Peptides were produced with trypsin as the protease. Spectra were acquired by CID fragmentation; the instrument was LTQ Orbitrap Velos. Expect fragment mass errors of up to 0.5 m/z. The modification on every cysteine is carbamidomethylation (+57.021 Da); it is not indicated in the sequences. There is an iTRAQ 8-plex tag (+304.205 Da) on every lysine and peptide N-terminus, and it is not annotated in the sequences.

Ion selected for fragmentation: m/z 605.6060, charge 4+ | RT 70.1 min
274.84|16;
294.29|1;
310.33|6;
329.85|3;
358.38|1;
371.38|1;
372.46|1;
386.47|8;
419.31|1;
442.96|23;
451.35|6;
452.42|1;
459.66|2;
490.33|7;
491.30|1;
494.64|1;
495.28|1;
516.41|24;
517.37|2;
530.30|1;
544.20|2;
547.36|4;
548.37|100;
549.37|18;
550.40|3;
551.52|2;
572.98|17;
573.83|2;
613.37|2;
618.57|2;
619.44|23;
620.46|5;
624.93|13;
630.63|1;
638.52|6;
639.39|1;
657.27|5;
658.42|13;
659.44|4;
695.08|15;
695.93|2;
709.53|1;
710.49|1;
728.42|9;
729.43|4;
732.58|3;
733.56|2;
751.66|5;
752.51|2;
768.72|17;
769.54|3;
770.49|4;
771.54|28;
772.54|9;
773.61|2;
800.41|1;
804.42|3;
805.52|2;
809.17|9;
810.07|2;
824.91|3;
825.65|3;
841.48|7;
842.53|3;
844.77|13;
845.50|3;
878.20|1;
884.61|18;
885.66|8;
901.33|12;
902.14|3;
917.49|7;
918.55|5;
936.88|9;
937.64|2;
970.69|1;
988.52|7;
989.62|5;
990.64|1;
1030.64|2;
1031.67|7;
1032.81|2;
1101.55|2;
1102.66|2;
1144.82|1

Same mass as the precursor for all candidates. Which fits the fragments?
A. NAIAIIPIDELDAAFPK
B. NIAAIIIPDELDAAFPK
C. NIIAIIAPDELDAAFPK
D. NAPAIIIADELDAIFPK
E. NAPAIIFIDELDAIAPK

NAPAIIFIDELDAIAPK, labeled E. Matching b and y ions: 6 for A, 5 for B, 5 for C, 13 for D and 21 for E.

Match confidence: 99%
Peak identities: 451.35 -> y1 +K; 548.37 -> y2 +P; 274.84 -> y2^2; 619.44 -> y3 +A; 310.33 -> y3^2; 732.58 -> y4 +I; 638.52 -> y9^2; 768.72 -> y11^2 +FI; 490.33 -> b2 +NA; 658.42 -> b4 +PA; 771.54 -> b5 +I; 884.61 -> b6 +I; 442.96 -> b6^2; 572.98 -> b8^2 +FI; 751.66 -> b11^2 +DEL; 809.17 -> b12^2 +D; 844.77 -> b13^2 +A; 901.33 -> b14^2 +I; 936.88 -> b15^2 +A; 516.41 -> y7^2 or b7^2; 695.08 -> y10^2 or b10^2; 452.42 -> y1 M+1; 491.30 -> b2 M+1; 549.37 -> y2 M+1; 620.46 -> y3 M+1; 659.44 -> b4 M+1; 772.54 -> b5 M+1; 885.66 -> b6 M+1